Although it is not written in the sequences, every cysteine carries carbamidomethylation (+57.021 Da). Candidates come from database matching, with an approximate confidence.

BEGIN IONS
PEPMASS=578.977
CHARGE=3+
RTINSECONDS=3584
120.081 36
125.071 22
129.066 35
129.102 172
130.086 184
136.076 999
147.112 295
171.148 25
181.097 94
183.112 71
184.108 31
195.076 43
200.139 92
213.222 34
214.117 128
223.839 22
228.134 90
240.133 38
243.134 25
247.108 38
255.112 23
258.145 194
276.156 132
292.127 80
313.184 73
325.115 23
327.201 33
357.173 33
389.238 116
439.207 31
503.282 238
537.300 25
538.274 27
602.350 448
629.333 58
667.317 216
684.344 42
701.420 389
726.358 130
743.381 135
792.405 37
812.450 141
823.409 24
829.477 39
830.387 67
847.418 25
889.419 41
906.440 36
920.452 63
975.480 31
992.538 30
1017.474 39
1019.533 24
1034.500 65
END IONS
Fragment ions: 147.112 y1, 276.156 y2, 389.238 y3, 503.282 y4, 602.350 y5, 701.420 y6, 829.477 y7, 992.538 y8, 743.381 b6, 906.440 b7, 1034.500 b8, 129.102 y1-18, 130.086 y1-17, 258.145 y2-18, 812.450 y7-17, 195.076 b2-17, 726.358 b6-17, 889.419 b7-17, 1017.474 b8-17, 184.108 a2, 200.139 internal-QV-28, 214.117 internal-VN, 228.134 internal-QV, 243.134 internal-LE, 292.127 internal-YQ, 313.184 internal-VVN, 327.201 internal-QVV, 792.405 internal-PFRVEY, 120.081 imm F, 136.076 imm Y
Ranking:
* NPFRVEYQVVNLEK 0.99
Modifications: none; Molecular formula: C79H123N21O23; Theoretical neutral mass: 1733.9101 Da; Share of listed intensity explained: 80%; Observed mass: 1733.909 Da

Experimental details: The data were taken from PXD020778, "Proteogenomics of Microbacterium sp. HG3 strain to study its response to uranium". Sample origin: Microbacterium sp. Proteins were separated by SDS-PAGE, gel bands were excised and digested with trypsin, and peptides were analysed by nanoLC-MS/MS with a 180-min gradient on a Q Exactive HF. Experimental condition: strain: HG3. The protease used was trypsin. Spectrometer: Q Exactive HF.